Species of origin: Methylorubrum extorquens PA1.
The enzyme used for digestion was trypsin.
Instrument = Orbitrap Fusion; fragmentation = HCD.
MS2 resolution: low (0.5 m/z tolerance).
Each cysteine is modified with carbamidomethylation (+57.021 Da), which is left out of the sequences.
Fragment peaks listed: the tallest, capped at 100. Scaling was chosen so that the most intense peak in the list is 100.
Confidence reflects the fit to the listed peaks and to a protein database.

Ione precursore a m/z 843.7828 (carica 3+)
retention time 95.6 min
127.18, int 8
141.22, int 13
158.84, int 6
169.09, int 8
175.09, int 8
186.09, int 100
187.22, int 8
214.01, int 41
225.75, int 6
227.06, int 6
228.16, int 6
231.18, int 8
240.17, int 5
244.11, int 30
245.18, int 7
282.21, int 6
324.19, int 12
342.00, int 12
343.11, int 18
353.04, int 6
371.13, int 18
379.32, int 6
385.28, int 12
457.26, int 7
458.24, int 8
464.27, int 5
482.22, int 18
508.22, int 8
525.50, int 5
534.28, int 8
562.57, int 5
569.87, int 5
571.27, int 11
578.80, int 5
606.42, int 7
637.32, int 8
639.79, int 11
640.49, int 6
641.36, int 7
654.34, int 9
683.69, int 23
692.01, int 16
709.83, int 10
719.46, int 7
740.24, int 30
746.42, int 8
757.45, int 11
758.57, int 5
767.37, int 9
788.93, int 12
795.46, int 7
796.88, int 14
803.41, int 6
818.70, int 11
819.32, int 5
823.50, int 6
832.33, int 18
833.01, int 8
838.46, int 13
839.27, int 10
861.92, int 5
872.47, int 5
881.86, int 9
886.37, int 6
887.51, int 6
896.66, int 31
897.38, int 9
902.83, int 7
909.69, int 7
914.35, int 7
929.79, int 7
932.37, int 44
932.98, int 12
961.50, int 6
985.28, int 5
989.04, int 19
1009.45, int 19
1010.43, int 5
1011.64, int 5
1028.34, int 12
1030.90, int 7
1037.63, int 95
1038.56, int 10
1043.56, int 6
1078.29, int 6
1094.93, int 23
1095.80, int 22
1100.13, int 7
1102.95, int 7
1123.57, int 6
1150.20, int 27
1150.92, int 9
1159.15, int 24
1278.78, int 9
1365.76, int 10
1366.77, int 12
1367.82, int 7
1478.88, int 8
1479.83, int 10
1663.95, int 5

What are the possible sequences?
{"NVQDPLAEAILSGVIHDGETVPVR": 0.99}

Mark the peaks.
y1 +R 175.09, y3 +PV 371.13, y5 +TV 571.27, y7 +GE 757.45, y7++ 379.32, y8 +D 872.47, y9 +H 1009.45, y12 +GVI 1278.78, y12++ 639.79, y13 +S 1365.76, y13++ 683.69, y14 +L 1478.88, y14++ 740.24, y15++ +I 796.88, y16++ +A 832.33, y17++ +E 896.66, y18++ +A 932.37, y19++ +L 989.04, y20+++ +P 692.01, y21++ +D 1094.93, b2 +NV 214.01, b3 +Q 342.00, b4 +D 457.26, b3-H2O 324.19, a2 186.09, y7 13C 758.57, y9 13C 1010.43

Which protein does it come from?
Chaperone protein ClpB (clpB, B7L2I0), residues 828 to 851.